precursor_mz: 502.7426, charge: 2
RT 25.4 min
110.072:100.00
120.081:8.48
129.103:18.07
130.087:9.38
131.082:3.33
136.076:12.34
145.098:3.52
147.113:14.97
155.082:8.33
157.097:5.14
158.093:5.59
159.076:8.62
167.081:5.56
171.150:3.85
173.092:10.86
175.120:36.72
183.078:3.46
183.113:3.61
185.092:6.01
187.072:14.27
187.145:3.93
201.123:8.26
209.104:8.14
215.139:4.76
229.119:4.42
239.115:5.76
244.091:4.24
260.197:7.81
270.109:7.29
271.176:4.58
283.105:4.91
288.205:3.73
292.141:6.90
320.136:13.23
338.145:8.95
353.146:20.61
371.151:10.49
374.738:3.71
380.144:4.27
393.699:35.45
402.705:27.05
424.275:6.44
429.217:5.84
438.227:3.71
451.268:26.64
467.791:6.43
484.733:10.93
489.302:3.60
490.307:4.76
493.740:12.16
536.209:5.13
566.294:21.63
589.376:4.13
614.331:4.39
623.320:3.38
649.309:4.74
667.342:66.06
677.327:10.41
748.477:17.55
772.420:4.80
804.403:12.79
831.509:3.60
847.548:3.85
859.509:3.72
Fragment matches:
| m/z | ion |
|---|---|
| 175.12 | y1 |
| 288.21 | y2 |
| 451.27 | y3 |
| 566.29 | y4 |
| 667.34 | y5 |
| 804.40 | y6 |
| 402.71 | y6^2 |
| 438.23 | y7^2 |
| 338.15 | b3 |
| 158.09 | y1-17 |
| 271.18 | y2-17 |
| 393.70 | y6-18^2 |
| 429.22 | y7-18^2 |
| 183.08 | b2-18 |
| 320.14 | b3-18 |
| 536.21 | b5-18 |
| 173.09 | a2 |
| 493.74 | prec-18^2 |
| 209.10 | int. AH |
| 239.12 | int. HT |
| 380.14 | int. TDY |
| 110.07 | immonium H |
| 136.08 | immonium Y |
Assignment: EAHTDYIR (99%)
Chemical formula: C43H65N13O15; Theoretical neutral mass: 1003.4723 Da; Bonds covered: 7 of 7; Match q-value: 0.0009; Neutral mass: 1003.471 Da; Termini: one end was not made by the enzyme; Order not shown by the fragments: none

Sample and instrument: The specimen is from Triticum aestivum. Sample conditions: material: protoplasts; genotype: transient expression of TaSGT1-GFP; treatment: bait TaSGT1-GFP; time: 16 h after transfection; extract: immunoprecipitation eluate. Digestion protease: trypsin. For these spectra the fragmentation method was HCD.